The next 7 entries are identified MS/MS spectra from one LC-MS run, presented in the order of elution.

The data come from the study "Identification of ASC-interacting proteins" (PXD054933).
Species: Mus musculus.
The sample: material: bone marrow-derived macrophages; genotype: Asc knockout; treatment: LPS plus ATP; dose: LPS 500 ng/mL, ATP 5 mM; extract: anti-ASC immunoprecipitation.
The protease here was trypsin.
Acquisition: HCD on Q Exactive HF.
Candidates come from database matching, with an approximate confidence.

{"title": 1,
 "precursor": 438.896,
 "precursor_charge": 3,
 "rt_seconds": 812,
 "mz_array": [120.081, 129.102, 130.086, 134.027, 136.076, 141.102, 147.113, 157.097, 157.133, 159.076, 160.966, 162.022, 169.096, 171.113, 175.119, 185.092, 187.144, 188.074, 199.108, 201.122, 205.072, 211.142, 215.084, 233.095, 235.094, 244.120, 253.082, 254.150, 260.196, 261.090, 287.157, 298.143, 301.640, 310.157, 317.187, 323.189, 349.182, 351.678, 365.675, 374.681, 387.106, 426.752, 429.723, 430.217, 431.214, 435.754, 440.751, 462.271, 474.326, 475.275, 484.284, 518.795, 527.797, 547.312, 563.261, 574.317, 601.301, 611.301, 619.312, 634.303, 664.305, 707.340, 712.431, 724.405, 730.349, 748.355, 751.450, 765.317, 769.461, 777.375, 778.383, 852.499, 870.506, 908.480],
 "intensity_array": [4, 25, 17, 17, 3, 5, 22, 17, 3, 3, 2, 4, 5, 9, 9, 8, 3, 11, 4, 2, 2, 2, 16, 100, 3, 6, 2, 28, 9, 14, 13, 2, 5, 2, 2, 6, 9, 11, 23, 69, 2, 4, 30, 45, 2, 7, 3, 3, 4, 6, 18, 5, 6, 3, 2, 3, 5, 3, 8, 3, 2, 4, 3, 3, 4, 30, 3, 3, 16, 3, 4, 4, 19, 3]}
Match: C[+58.0055]VSPTGTHTLLK
P(correct): 0.90
Other candidates: none in contention
Matched peaks: 233.095 (a2); 129.102 (y1-H2O); 147.113 (y1); 870.506 (y8); 484.284 (y9(2+)); 130.086 (y1-NH3); 134.027 (a1); 769.461 (y7); 261.090 (b2); 260.196 (y2); 435.754 (y8(2+)); 527.797 (y10(2+)); 475.275 (y9-H2O(2+)); 323.189 (y9(3+)); 518.795 (y10-H2O(2+)); 474.326 (y4); 426.752 (y8-H2O(2+)); 852.499 (y8-H2O); 751.450 (y7-H2O); 712.431 (y6); 187.144 (y3(2+))

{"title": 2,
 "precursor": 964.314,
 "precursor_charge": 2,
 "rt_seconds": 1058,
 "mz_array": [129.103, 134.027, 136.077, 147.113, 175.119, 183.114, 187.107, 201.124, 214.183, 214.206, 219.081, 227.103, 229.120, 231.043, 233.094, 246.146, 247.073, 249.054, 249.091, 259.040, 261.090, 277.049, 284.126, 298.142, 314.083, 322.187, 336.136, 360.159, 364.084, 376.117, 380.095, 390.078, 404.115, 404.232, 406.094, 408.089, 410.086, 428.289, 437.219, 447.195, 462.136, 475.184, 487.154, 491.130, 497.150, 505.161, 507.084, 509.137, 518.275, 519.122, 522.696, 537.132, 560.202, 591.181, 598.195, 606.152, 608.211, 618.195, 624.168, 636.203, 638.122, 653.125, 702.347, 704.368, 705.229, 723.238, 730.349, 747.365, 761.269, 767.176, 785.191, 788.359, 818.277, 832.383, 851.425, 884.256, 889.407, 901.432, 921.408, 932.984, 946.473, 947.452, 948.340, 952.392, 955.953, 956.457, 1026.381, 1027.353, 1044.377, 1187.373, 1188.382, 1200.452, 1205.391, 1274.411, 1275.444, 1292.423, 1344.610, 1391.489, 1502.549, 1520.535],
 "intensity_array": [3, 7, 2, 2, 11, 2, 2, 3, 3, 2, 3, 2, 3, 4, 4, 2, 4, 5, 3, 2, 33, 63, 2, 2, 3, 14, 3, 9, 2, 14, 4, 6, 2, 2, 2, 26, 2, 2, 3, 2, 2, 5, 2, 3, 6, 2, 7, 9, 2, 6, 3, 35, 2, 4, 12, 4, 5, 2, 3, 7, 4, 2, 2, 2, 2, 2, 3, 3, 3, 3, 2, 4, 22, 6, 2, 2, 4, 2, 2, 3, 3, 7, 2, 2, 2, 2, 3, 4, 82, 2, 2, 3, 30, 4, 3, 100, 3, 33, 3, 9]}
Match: C[+58.0055]DMEVSC[+58.0055]PEGYTC[+58.0055]C[+58.0055]R
P(correct): 0.90
Other candidates: none in contention
Matched peaks: 1292.423 (y10); 1044.377 (y8); 277.049 (b2); 537.132 (b4); 1391.489 (y11); 261.090 (int. ME); 1205.391 (y9); 408.089 (b3); 818.277 (y6); 376.117 (int. DME); 598.195 (y4); 175.119 (y1); 360.159 (int. MEV); 1520.535 (y12); 509.137 (a4); 636.203 (b5); 134.027 (a1); 390.078 (b3-H2O); 519.122 (b4-H2O); 497.150 (y3); 249.054 (a2); 475.184 (int. DMEV); 233.094 (int. ME-CO); 380.095 (a3); 1027.353 (y8-NH3); 247.073 (int. DM); 1274.411 (y10-H2O); 761.269 (y5); 336.136 (y2); 219.081 (int. DM-CO); 229.120 (int. EV); 1026.381 (y8-H2O); 201.124 (int. EV-CO); 522.696 (y8(2+)); 723.238 (b6); 705.229 (b6-H2O); 259.040 (b2-H2O); 1188.382 (y9-H2O isotope); 136.077 (Y immonium); 618.195 (b5-H2O); 187.107 (int. VS); 227.103 (int. PE); 884.256 (b7); 1187.373 (y9-H2O); 284.126 (int. PEG)

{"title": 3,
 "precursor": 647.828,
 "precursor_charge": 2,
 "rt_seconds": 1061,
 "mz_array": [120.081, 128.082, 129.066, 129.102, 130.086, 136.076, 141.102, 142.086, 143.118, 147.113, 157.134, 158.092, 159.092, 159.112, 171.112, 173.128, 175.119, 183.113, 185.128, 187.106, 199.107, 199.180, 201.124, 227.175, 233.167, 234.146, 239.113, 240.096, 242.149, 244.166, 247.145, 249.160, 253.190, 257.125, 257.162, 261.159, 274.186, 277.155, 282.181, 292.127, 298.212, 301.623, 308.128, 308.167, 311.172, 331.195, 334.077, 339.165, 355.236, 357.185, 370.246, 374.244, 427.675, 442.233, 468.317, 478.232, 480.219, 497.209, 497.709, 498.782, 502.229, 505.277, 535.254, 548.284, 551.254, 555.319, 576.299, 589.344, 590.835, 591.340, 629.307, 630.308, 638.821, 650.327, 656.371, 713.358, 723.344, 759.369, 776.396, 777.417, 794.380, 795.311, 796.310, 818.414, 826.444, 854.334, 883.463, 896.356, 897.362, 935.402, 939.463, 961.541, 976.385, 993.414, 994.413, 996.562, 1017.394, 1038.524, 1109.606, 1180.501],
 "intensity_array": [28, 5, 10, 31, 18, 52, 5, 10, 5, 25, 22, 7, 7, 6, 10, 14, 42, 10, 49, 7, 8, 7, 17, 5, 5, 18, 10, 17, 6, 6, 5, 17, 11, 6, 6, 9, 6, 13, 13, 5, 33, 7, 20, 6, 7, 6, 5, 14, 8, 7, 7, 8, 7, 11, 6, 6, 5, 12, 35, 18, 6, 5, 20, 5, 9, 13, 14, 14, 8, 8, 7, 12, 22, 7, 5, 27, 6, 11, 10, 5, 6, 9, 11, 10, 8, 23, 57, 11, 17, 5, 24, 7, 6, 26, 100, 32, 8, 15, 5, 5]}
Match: QQVYQLGGIC[+58.0055]K
P(correct): 0.90
Other candidates: none in contention
Matched peaks: 136.076 (Y immonium); 129.102 (y1-H2O); 147.113 (y1); 939.463 (y8); 638.821 (precursor-H2O(2+)); 308.128 (y2); 535.254 (y5); 130.086 (y1-NH3); 240.096 (b2-NH3); 1038.524 (y9); 339.165 (b3-NH3); 759.369 (y7-NH3); 239.113 (b2-H2O); 776.396 (y7); 629.307 (b5-H2O); 502.229 (b4-NH3); 257.125 (b2); 478.232 (y4)
Another precursor seems to contribute: LAILGIHNEVSK (2+), giving 185.128 (b2); 234.146 (y2); 298.212 (b3); 468.317 (b5); 576.299 (y5); 713.358 (y6); 826.444 (y7); 883.463 (y8); 961.541 (b9)

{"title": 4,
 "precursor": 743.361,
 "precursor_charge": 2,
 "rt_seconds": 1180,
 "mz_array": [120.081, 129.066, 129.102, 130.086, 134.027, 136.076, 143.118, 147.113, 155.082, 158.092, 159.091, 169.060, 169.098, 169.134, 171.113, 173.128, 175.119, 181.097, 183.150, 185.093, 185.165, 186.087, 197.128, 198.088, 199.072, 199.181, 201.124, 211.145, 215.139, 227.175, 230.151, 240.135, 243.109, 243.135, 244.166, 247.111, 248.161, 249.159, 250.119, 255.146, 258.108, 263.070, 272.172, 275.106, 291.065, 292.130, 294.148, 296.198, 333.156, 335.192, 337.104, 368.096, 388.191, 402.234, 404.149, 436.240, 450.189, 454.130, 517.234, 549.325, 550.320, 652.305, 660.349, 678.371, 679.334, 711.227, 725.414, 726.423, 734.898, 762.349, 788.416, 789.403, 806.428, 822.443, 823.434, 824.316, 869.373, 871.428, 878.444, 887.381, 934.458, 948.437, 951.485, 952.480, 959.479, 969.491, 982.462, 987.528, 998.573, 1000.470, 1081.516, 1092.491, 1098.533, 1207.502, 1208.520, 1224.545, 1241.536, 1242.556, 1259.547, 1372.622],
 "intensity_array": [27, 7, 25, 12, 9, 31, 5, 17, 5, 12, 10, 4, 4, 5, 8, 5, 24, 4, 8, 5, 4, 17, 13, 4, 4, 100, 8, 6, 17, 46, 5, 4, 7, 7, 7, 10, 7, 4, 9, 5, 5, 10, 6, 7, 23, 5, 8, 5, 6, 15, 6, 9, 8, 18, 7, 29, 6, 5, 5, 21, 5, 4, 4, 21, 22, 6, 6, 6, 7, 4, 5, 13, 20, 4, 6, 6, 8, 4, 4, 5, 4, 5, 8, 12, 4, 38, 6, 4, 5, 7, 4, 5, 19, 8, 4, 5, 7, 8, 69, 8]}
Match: LLC[+58.0055]EYQELTSTK
P(correct): 0.90
Other candidates: none in contention
Matched peaks: 199.181 (a2); 1259.547 (y10); 227.175 (b2); 969.491 (y8); 136.076 (Y immonium); 436.240 (y4); 129.102 (y1-H2O); 291.065 (int. C[+58.0055]E); 678.371 (y6); 549.325 (y5); 806.428 (y7); 1098.533 (y9); 215.139 (int. LT); 147.113 (y1); 335.192 (y3); 197.128 (int. LT-H2O); 789.403 (y7-NH3); 130.086 (y1-NH3); 263.070 (int. C[+58.0055]E-CO); 247.111 (int. LC[+58.0055]-CO); 1372.622 (y11); 951.485 (y8-H2O); 388.191 (b3); 275.106 (int. LC[+58.0055]); 243.135 (int. EL); 1241.536 (y10-H2O); 248.161 (y2); 404.149 (int. LC[+58.0055]E); 517.234 (b4); 258.108 (int. QE); 454.130 (int. C[+58.0055]EY); 230.151 (y2-H2O); 788.416 (y7-H2O); 292.130 (int. YQ); 1081.516 (y9-NH3)

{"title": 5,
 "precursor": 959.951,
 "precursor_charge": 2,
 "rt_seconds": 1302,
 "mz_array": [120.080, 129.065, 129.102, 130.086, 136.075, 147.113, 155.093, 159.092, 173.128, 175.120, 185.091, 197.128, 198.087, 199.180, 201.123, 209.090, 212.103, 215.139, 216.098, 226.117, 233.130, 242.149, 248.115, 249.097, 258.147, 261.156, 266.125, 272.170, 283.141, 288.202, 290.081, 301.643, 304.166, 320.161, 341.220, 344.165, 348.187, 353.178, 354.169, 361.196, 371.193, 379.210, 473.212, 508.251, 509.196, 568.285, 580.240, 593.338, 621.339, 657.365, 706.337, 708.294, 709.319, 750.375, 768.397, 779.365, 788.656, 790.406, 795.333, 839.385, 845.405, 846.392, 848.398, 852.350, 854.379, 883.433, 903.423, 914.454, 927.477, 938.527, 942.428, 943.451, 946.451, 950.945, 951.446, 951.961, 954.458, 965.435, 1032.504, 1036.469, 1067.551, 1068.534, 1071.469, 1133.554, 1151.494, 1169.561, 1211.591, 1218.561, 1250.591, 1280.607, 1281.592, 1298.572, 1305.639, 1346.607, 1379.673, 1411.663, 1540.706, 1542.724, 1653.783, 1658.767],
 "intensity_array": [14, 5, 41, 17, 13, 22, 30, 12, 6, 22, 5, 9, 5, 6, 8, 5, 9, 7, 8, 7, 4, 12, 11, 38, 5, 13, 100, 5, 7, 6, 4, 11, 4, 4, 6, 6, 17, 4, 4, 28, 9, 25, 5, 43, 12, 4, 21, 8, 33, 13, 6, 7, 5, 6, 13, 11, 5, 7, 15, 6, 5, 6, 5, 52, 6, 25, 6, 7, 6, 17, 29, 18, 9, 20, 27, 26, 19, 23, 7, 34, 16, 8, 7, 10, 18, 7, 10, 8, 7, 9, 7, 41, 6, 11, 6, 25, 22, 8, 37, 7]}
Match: HQLEIFDALGSQAC[+58.0055]SNK
P(correct): 0.90
Other candidates: none in contention
Matched peaks: 266.125 (b2); 852.350 (y8); 508.251 (b4); 129.102 (y1-H2O); 1298.572 (y12); 249.097 (b2-NH3); 1653.783 (y15); 1036.469 (y10); 621.339 (b5); 361.196 (b3-H2O); 951.446 (precursor-NH3(2+)); 379.210 (b3); 883.433 (b7); 1411.663 (y13); 965.435 (y9); 147.113 (y1); 1540.706 (y14); 580.240 (y5); 950.945 (precursor-H2O(2+)); 954.458 (b8); 1151.494 (y11); 130.086 (y1-NH3); 348.187 (y3); 1067.551 (b9); 795.333 (y7); 120.080 (F immonium); 261.156 (y2); 768.397 (b6); 242.149 (int. QL); 509.196 (y4); 248.115 (b2-H2O); 1211.591 (b11); 371.193 (int. QLE); 216.098 (int. SQ); 593.338 (a5); 1658.767 (b15); 708.294 (y6); 706.337 (y13(2+)); 198.087 (int. SQ-H2O); 258.147 (int. LGS)

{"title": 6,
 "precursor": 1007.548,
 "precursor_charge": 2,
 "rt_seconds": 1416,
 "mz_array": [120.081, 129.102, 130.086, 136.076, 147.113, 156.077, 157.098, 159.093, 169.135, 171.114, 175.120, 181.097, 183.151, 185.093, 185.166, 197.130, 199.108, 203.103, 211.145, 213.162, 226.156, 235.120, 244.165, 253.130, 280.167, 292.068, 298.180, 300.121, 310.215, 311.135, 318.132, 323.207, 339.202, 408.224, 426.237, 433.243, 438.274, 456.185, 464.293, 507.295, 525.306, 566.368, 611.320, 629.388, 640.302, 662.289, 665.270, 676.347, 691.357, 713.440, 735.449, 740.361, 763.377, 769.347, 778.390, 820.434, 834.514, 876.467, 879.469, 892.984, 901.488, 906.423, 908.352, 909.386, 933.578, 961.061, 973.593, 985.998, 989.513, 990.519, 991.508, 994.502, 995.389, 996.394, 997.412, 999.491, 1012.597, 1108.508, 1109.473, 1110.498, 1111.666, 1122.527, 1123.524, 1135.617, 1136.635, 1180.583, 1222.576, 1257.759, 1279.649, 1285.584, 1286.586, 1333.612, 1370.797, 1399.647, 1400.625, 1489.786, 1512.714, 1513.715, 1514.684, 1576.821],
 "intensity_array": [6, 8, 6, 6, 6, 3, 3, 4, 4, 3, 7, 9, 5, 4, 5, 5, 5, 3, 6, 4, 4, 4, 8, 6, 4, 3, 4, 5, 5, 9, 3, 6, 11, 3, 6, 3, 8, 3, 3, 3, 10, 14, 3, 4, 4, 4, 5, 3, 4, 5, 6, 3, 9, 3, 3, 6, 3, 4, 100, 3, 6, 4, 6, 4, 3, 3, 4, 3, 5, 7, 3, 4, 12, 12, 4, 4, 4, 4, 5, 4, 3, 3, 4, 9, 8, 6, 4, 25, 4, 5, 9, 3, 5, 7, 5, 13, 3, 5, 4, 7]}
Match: VPLQSPIVWDPPQGPEVR
P(correct): 0.99
Other candidates: none in contention
Mods: none
Monoisotopic mass: 2013.0684 Da
Cleavages seen: 9 of 17
Residues the ladder does not order: V1-P2, P6-I7, P11-V17
Matched peaks: 879.469 (y8); 1489.786 (y13); 339.202 (int. PLQ); 525.306 (b5); 1135.617 (b10); 438.274 (b4); 175.120 (y1); 1576.821 (y14); 1180.583 (y10); 426.237 (int. PLQS); 735.449 (b7); 310.215 (b3); 197.130 (b2); 280.167 (int. SPI-H2O); 298.180 (int. SPI); 159.093 (W immonium); 994.502 (y9); 169.135 (a2); 1279.649 (y11); 507.295 (b5-H2O); 611.320 (int. PIVWD); 834.514 (b8)

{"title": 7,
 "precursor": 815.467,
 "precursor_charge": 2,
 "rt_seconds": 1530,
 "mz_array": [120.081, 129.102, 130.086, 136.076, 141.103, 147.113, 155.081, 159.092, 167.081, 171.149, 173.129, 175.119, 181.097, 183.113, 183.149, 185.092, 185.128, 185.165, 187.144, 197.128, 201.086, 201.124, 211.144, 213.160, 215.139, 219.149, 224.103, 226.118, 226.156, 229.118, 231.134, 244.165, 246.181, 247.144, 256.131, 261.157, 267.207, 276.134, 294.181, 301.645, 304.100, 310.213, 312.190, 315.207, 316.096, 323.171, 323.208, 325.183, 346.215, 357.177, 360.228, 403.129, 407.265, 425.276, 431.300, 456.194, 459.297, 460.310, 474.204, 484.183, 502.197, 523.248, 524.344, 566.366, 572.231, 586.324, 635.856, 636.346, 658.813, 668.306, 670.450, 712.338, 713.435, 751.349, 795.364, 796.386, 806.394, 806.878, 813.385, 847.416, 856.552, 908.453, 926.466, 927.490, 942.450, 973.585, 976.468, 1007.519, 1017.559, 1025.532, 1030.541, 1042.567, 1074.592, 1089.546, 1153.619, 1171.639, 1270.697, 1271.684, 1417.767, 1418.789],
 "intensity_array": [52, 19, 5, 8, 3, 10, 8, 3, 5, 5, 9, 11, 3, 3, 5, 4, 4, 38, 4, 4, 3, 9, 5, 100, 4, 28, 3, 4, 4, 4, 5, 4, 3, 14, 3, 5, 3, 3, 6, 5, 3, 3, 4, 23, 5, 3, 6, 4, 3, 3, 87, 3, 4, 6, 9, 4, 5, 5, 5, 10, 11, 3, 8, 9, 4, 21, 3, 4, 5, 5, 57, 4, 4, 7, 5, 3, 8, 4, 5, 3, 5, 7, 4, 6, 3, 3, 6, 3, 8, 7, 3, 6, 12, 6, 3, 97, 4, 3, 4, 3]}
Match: IVFVPGC[+58.0055]SVPLTIVK
P(correct): 0.90
Other candidates: none in contention
Matched peaks: 213.160 (b2); 1171.639 (y11); 360.228 (b3); 670.450 (y6); 120.081 (F immonium); 185.165 (a2); 219.149 (int. VF-CO); 586.324 (y11(2+)); 129.102 (y1-H2O); 247.144 (int. VF); 1074.592 (y10); 502.197 (int. PGC[+58.0055]SV); 147.113 (y1); 431.300 (a4); 524.344 (int. PLTIV); 155.081 (int. PG); 1017.559 (y9); 294.181 (int. PLT-H2O); 425.276 (int. PLTI); 130.086 (y1-NH3); 459.297 (b4); 460.310 (y4); 211.144 (int. PL); 316.096 (int. PGC[+58.0055]); 183.149 (int. PL-CO); 856.552 (y8); 312.190 (int. PLT); 215.139 (int. LT); 1270.697 (y12); 1417.767 (y13); 187.144 (int. LT-CO); 197.128 (int. VP); 1153.619 (y11-H2O); 346.215 (int. VFV); 1271.684 (b12); 403.129 (int. PGC[+58.0055]S); 310.213 (int. VPL); 635.856 (y12(2+)); 246.181 (y2)